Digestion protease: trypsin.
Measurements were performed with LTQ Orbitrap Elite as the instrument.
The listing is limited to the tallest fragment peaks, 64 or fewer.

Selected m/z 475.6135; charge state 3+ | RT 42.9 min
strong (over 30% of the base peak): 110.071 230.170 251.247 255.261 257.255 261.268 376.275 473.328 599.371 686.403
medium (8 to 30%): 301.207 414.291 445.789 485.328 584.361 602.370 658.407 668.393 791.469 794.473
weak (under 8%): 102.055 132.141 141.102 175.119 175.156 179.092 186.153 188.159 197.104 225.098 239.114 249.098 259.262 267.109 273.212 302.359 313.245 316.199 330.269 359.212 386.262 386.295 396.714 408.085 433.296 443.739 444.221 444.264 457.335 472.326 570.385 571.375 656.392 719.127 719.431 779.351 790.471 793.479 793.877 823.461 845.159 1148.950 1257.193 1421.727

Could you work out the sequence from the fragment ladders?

The precursor at m/z 475.6135 with charge 3+ has a neutral mass of 1423.819 Da.

The y ions, taken from the C-terminus, build up from water plus a proton (19.018):
y1 376.275: +357.257 = K(+229.16)
y2 473.328: +97.053 = P
y3 602.370: +129.042 = E
Taking the last y ion from MH+ leaves 822.46 = a gap (residues unknown)

The b ions, taken from the N-terminus, build up from a proton (1.007):
b1 301.207: +300.200 = A with the terminal +229.16
b2 414.291: +113.084 = L/I
b3 485.328: +71.037 = A
b4 599.371: +114.043 = N
b5 686.403: +87.032 = S
b6 823.461: +137.058 = H
From the last b ion up to MH+ less water: 583.35 = a gap (residues unknown)

The matched sequence, [+229.1629]-ALANSHEPK[+229.1629], has a theoretical mass of 1423.819 Da. The steps do not tell L from I, so the letters chosen there are not shown by the ladders.

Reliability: 99%
Marked peaks: Imm-E = 102.055 | Imm-H = 110.071 | internal-SH-28 = 197.104 | internal-SH = 225.098 | intact tag = 230.170 | internal-HE-28 = 239.114 | internal-HE-18 = 249.098 | internal-HE = 267.109 | a1 = 273.212 | b1 = 301.207 | y1 = 376.275 | a2 = 386.295 | b2 = 414.291 | a3 = 457.335 | y2 = 473.328 | b3 = 485.328 | a4 = 571.375 | y3-18 = 584.361 | b4 = 599.371 | y3 = 602.370 | a5 = 658.407 | b5-18 = 668.393 | b5 = 686.403 | b6 = 823.461